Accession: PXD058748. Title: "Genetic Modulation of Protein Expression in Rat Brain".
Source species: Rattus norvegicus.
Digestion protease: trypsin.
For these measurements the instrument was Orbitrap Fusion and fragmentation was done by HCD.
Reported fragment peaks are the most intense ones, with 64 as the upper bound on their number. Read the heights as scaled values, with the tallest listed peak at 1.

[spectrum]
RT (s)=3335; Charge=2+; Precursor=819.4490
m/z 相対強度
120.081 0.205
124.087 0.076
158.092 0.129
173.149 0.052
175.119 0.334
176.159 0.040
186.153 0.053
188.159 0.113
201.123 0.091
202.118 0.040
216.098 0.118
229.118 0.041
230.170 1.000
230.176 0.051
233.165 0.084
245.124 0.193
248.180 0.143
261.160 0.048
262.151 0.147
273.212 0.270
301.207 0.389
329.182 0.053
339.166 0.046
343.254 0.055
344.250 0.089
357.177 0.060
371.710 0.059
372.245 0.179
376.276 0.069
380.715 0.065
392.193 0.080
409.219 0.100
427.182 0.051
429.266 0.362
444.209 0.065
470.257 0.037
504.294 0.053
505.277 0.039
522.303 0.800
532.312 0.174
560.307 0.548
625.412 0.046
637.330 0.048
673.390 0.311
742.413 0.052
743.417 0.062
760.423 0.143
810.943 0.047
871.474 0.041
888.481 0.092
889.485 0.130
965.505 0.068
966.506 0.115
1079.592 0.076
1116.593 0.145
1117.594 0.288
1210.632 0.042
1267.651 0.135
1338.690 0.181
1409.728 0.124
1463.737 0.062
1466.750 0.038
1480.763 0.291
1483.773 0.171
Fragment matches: 230.170 tag ion | 522.303 y4 | 560.307 b4 | 301.207 b1 | 429.266 b3 | 175.119 y1 | 673.390 b5 | 273.212 a1 | 120.081 immonium F | 245.124 y2-NH3 | 372.245 b2 | 532.312 a4 | 262.151 y2 | 1116.593 b9 | 760.423 b6 | 158.092 y1-NH3 | 216.098 internal SQ | 409.219 y3 | 888.481 b7 | 201.123 internal LS | 344.250 a2 | 233.165 internal LF-CO | 392.193 y3-NH3 | 965.505 y8 | 444.209 internal SQLD | 357.177 internal QLD | 329.182 internal LSQ | 504.294 y4-H2O | 742.413 b6-H2O | 261.160 internal LF | 637.330 y5 | 229.118 internal LD | 505.277 y4-NH3
Candidate peptides:
- [TMT6plex]-AAGMLSQLDLFSR 0.99
Modifications: a TMT 6/10/11-plex tag on the N-terminus
Formula: C69[13C]4H121N18[15N]O21S
Calculated mass: 1636.8810 Da
Bond coverage: 12 of 12
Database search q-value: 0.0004
Taxon: Rattus norvegicus
Order not fixed by the main ion series: none